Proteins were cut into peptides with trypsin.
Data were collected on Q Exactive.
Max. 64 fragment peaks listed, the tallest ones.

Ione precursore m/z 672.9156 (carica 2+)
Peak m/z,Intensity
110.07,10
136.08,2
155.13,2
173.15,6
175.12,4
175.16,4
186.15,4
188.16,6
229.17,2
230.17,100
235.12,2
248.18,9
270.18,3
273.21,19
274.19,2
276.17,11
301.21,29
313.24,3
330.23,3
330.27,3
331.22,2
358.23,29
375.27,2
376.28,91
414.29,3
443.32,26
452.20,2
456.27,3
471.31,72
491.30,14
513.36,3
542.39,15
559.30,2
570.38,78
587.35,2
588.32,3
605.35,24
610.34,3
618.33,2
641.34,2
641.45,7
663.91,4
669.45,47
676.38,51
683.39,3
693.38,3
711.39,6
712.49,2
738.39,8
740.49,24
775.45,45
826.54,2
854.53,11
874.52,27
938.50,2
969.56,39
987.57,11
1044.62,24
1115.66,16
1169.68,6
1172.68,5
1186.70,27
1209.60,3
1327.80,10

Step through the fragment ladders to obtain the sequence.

A neutral mass of 1343.817 Da follows from the precursor at m/z 672.9156 with charge 2+.

y ions read from the C-terminal end; the starting point is water plus a proton (19.018):
y1 376.28: +357.26 = K(+229.16)
y2 491.30: +115.02 = D
y3 605.35: +114.05 = N
y4 676.38: +71.03 = A
y5 775.45: +99.07 = V
y6 874.52: +99.07 = V
y8 1044.62: +170.10 = maybe A + V, or G + L/I; order not shown
From the last y ion to the whole peptide (MH+): 300.20 = A with the terminal +229.16

In the b series, reading runs from the N-terminus and begins at a proton (1.007):
b1 301.21: +300.20 = A with the terminal +229.16
b2 358.23: +57.02 = G
b3 471.31: +113.08 = L/I
b4 570.38: +99.07 = V
b5 669.45: +99.07 = V
b6 740.49: +71.04 = A
b7 854.53: +114.04 = N
b8 969.56: +115.03 = D
Last b ion to MH+ minus water: 357.25 = K(+229.16)

(tmt)-AGLVVANDK(tmt) matches; calculated mass 1343.818 Da. The masses do not tell L from I, so that choice is not read from the ladders.

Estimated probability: 0.99
Peak assignments: 230.17 -> tag ion, 376.28 -> y1, 570.38 -> b4, 471.31 -> b3, 676.38 -> y4, 669.45 -> b5, 775.45 -> y5, 969.56 -> b8, 301.21 -> b1, 358.23 -> b2, 874.52 -> y6, 443.32 -> a3, 740.49 -> b6, 1044.62 -> y8, 605.35 -> y3, 273.21 -> a1, 542.39 -> a4, 491.30 -> y2, 854.53 -> b7, 641.45 -> a5, 663.91 -> precursor-H2O 2+, 270.18 -> internal GLV, 330.23 -> a2, 588.32 -> y3-NH3, 712.49 -> a6, 826.54 -> a7